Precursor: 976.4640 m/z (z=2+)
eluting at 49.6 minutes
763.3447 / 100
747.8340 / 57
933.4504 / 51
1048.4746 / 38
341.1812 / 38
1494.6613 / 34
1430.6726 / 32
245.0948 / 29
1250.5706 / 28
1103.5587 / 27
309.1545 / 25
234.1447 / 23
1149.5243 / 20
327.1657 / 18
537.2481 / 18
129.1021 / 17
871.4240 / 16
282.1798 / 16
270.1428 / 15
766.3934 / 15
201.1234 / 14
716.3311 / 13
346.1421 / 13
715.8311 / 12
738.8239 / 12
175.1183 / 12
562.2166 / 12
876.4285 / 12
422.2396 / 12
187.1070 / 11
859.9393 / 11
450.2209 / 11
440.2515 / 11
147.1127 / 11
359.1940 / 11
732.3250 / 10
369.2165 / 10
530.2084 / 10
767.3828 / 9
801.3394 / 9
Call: VSLSAPM[Oxidation]TTN[Deamidated]GLPESTDSK, almost certain
Modifications: oxidation on M7 and deamidation on N10; Molecular formula: C80H134N20O34S; Bonds covered: 12 of 18; Protein match: Serine/threonine-protein phosphatase 4 regulatory subunit 2 (PPP4R2, Q9NY27); Protein positions: 182-200; Taxon: Homo sapiens; Precursor neutral mass: 1950.913 Da
Annotated peaks:
763.3447 / 100 "y7"
747.8340 / 57 "y14++"
933.4504 / 51 "y9"
1048.4746 / 38 "y10"
341.1812 / 38 "none"
1494.6613 / 34 "y14"
1430.6726 / 32 "none"
245.0948 / 29 "int. PM[Oxidation]"
1250.5706 / 28 "y12"
1103.5587 / 27 "none"
309.1545 / 25 "none"
234.1447 / 23 "y2"
1149.5243 / 20 "y11"
327.1657 / 18 "none"
537.2481 / 18 "y5"
129.1021 / 17 "y1-H2O"
871.4240 / 16 "none"
282.1798 / 16 "b3-H2O"
270.1428 / 15 "none"
766.3934 / 15 "none"
201.1234 / 14 "int. SL"
716.3311 / 13 "y14-CH4SO++ isotope"
346.1421 / 13 "int. PM[Oxidation]T"
715.8311 / 12 "y14-CH4SO++"
738.8239 / 12 "y14-H2O++"
175.1183 / 12 "none"
562.2166 / 12 "int. PM[Oxidation]TTN[Deamidated]"
876.4285 / 12 "y8"
422.2396 / 12 "none"
187.1070 / 11 "b2"
859.9393 / 11 "none"
450.2209 / 11 "y4"
440.2515 / 11 "b5-H2O"
147.1127 / 11 "y1"
359.1940 / 11 "int. SLSA"
732.3250 / 10 "none"
369.2165 / 10 "b4-H2O"
530.2084 / 10 "int. PESTD"
767.3828 / 9 "none"
801.3394 / 9 "none"

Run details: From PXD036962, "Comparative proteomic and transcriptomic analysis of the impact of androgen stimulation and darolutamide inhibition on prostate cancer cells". Organism of origin: Homo sapiens. Sample conditions: strain: VCaP; material: prostate cancer cell line. Digestion of the proteins employed trypsin. The measurements used Q Exactive Plus as the mass spectrometer and HCD for fragmentation.